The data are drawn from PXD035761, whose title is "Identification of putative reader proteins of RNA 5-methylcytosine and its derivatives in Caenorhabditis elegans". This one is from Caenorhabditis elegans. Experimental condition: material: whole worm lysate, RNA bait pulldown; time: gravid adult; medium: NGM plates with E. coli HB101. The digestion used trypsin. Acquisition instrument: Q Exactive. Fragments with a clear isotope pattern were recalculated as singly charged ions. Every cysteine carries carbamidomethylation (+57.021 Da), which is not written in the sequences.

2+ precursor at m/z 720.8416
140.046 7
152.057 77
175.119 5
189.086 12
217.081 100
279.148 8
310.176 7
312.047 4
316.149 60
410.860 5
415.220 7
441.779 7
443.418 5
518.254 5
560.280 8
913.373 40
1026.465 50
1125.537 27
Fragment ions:
ion	m/z
y2 +YK	310.18
y7	913.37
y8 +I	1026.47
y9 +V	1125.54
b2 +SE	217.08
b3 +V	316.15
b4 +V	415.22
a2	189.09
Candidate sequences:
* SEVVITEDEEYK (prob. 0.90)
Modified residues: none
Precursor error: +1.3 ppm
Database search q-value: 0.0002
Source protein: Acetyl-CoA C-acetyltransferase (CELE_T02G5.7, Q22101)
Residues: 209-220
Observed mass: 1439.669 Da
Order not shown by the fragments: S1-E2, T6-E10, Y11-K12